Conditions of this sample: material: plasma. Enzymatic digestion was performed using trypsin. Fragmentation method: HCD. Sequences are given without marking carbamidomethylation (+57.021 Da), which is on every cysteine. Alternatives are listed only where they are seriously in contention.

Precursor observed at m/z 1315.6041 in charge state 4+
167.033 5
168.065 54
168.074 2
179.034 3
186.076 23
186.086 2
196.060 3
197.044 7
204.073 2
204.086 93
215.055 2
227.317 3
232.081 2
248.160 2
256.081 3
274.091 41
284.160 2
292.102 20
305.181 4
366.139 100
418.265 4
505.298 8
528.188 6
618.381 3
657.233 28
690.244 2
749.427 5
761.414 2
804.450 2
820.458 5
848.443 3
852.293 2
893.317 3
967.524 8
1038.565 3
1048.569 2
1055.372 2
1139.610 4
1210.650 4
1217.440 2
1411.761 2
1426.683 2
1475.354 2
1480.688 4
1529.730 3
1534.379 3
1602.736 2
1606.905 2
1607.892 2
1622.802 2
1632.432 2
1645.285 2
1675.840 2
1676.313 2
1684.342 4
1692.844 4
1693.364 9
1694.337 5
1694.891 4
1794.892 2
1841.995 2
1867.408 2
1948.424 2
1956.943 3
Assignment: unidentified